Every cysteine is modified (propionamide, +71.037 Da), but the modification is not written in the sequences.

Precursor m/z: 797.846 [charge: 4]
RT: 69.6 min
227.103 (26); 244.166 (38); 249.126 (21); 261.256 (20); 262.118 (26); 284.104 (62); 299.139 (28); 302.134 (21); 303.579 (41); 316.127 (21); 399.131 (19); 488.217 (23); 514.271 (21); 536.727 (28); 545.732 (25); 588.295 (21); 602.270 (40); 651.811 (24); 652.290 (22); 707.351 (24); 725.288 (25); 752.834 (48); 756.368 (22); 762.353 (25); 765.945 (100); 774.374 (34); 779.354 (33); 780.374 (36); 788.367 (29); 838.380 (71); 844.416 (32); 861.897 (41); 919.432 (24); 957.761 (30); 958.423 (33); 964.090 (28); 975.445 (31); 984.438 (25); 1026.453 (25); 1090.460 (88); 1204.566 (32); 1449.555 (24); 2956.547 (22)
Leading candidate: WNDYDRPEEFNFASDVLDHWTQM[+15.9949]EK
Probability correct: 90%
Next best: none
Intensity explained: 56%
Backbone bonds with an ion: 9 of 24
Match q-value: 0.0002
Precursor neutral mass: 3187.355 Da
Residues whose order the peaks leave open: W1-N11, S14-D15, T21-K25
Assigned peaks: y5 at 652.290, y6 at 838.380, y7 at 975.445, y7(2+) at 488.217, y8 at 1090.460, y8(2+) at 545.732, y9(2+) at 602.270, y10(2+) at 651.811, y12(2+) at 752.834, y13(2+) at 788.367, y14(2+) at 861.897, y5-CH4SO at 588.295, y6-CH4SO at 774.374, y7-NH3 at 958.423, y8-H2O(2+) at 536.727, y13-H2O(2+) at 779.354, b2-NH3 at 284.104, b3-NH3 at 399.131, b11-NH3 at 1449.555, b11-NH3(2+) at 725.288, int(PE) at 227.103, int(FN) at 262.118, int(SDV) at 302.134

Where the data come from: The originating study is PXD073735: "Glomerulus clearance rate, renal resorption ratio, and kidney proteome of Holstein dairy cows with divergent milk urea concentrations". The analysed material came from Bos taurus. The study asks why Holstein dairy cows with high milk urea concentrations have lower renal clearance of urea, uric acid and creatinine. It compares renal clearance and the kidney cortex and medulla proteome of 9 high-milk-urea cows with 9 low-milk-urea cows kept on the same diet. The sample: strain: German Holstein; material: kidney cortex and medulla; medium: total mixed ration, 15% crude protein. Digestion of the proteins employed trypsin. Mass spectrometer: Q Exactive HF.